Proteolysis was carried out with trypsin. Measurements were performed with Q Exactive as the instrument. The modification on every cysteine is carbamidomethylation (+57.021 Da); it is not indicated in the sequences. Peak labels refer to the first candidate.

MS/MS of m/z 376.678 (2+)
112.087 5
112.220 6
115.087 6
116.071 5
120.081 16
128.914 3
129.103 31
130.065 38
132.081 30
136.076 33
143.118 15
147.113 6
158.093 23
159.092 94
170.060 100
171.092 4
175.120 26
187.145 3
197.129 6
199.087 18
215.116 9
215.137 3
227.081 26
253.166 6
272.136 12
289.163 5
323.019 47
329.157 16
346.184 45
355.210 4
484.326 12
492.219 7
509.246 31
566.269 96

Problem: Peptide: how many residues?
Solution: The peptide is 7 residues long.

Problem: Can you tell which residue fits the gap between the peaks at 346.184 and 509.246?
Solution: The step is 163.062; tyrosine (Y) has residue mass 163.063 and matches it.

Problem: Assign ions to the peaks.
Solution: y1 +R at 175.120 | y3 +GG at 289.163 | y4 +G at 346.184 | y5 +Y at 509.246 | y6 +G at 566.269 | y1-NH3 at 158.093 | y2-NH3 at 215.116 | y3-NH3 at 272.136 | y4-NH3 at 329.157 | y5-NH3 at 492.219 | Imm-R-NH3 at 112.087 | Imm-Y at 136.076 | Imm-W at 159.092

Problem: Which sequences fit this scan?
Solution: WGYGGGR [99%]